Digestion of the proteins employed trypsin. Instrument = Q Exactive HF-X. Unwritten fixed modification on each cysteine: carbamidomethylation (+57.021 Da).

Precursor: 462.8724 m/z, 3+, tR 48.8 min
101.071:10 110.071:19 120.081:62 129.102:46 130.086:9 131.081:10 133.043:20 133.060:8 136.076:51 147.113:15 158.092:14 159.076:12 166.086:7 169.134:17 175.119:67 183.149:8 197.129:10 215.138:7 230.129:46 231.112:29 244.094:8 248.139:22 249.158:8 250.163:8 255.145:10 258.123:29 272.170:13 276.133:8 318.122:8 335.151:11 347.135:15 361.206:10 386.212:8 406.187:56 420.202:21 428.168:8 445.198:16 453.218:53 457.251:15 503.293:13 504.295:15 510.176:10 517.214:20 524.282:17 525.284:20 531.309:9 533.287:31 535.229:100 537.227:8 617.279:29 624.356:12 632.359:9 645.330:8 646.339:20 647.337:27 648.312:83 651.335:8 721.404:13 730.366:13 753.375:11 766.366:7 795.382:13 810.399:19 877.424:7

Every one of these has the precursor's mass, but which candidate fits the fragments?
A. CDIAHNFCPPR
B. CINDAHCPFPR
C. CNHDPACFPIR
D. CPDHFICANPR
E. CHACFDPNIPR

Result: D, CPDHFICANPR. Tally of matched b and y ions: 2 for A, 2 for B, 1 for C, 8 for D and 2 for E.

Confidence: 99%
Labelled peaks: 110.07: imm(H); 120.08: imm(F); 133.04: a1; 158.09: y1-17; 175.12: y1; 255.15: y2-17; 272.17: y2; 386.21: y3; 457.25: y4; 510.18: b4; 617.28: y5; 730.37: y6; 877.42: y7